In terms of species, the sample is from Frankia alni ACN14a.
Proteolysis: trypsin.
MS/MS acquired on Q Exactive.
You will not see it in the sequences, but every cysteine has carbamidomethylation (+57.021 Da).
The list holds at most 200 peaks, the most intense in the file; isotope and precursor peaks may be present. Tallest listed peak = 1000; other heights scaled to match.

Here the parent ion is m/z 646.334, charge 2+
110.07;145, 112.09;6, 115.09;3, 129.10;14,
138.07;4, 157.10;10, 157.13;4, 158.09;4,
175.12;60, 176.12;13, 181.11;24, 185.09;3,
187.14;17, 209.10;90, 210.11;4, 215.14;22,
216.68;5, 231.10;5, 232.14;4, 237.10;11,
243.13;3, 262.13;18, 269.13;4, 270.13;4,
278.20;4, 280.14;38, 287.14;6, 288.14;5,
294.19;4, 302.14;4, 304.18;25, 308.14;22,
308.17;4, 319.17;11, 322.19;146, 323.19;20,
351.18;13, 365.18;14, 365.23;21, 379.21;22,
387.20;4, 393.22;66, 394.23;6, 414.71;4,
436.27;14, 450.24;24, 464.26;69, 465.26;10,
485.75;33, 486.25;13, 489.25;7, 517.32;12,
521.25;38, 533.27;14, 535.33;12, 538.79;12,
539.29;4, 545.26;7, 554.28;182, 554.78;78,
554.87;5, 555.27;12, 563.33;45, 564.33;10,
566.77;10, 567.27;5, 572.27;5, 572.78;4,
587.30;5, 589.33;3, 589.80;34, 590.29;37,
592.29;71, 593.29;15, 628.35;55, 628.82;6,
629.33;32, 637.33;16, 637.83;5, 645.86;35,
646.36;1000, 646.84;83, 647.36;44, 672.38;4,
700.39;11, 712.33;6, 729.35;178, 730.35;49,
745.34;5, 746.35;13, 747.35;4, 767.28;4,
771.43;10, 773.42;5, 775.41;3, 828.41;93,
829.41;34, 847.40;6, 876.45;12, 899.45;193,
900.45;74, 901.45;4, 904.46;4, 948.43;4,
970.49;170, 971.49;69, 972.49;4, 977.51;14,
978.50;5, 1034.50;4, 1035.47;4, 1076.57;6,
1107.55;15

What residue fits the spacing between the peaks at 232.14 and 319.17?
The spacing of 87.03 matches serine (S), whose residue mass is 87.03.

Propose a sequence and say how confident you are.
LAHAAVHAAMSGR
Match probability: 90%
Also possible: -

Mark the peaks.
ion	m/z
y1	175.12
y2	232.14
y3	319.17
y5	521.25
y6	592.29
y7	729.35
y7 2+	365.18
y8	828.41
y8 2+	414.71
y9	899.45
y10	970.49
y10 2+	485.75
y11	1107.55
y11 2+	554.28
y12 2+	589.80
b3	322.19
b4	393.22
b5	464.26
b6	563.33
b7	700.39
b8	771.43
y1-NH3	158.09
y3-NH3	302.14
b3-H2O	304.18
a2	157.13
a4	365.23
a5	436.27
a6	535.33
p-H2O 2+	637.33
int(AH-CO)	181.11
int(AH)	209.10
int(AHA)	280.14
int(AVH)	308.17
int(AHAA)	351.18
imm(H)	110.07
imm(R-NH3)	112.09
y1 iso1	176.12
int(AH) iso1	210.11
b3 iso1	323.19
b4 iso1	394.23
b5 iso1	465.26
y10 2+ iso1	486.25
y11 2+ iso1	554.78
b6 iso1	564.33
y12 2+ iso1	590.29
y6 iso1	593.29
p-H2O 2+ iso1	637.83
y7 iso1	730.35
y8 iso1	829.41
y9 iso1	900.45
y9 iso2	901.45
y10 iso1	971.49
y10 iso2	972.49

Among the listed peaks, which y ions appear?
y1, y2, y3, y5, y6, y7, y8, y9, y10, y11 and y12.

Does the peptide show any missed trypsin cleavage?
Missed cleavages: none.

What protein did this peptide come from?
ATP-dependent 6-phosphofructokinase (pfkA, Q0RHK8), residues 356 to 368.